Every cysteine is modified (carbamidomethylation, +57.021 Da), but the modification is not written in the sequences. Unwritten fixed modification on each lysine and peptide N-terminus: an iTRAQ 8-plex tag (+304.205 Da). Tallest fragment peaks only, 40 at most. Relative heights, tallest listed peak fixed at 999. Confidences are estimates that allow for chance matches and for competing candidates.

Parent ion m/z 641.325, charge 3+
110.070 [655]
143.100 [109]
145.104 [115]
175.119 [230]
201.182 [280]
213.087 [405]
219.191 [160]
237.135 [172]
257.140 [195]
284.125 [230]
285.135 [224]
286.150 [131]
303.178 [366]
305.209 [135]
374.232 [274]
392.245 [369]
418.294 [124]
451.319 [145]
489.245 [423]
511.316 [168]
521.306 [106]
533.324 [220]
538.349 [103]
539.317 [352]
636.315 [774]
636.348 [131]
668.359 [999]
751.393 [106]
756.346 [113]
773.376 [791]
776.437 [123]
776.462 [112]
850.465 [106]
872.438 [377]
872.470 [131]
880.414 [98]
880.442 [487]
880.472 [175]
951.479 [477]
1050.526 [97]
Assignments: 175.119 = y1 +R; 303.178 = y2 +Q; 489.245 = y4 +GE; 636.315 = y5 +F; 773.376 = y6 +H; 872.438 = y7 +V; 392.245 = b1 +S; 539.317 = b2 +F; 668.359 = b3 +E; 880.442 = b5 +PD; 951.479 = b6 +A; 286.150 = y2-NH3; 756.346 = y6-NH3; 521.306 = b2-H2O; 511.316 = a2; 213.087 = internal PD; 237.135 = internal VH; 257.140 = internal HF-CO; 284.125 = internal PDA; 285.135 = internal HF; 110.070 = imm H
Sequences that fit:
1. SFEPDAVVHFGEQR	99%
Molecular formula: C79[13C]7H128N23[15N]O26 | Calculated mass: 1920.9637 Da | Share of listed intensity explained: 75% | Bonds covered: 11 of 13 | Stretches of unproven order: P4-D5, G11-E12

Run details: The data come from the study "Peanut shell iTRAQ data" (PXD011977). Sample source (organism): Arachis hypogaea. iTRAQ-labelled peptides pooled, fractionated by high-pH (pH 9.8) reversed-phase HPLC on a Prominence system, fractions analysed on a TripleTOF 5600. The protein sample was treated with trypsin for digestion. MS/MS acquired on TripleTOF 5600.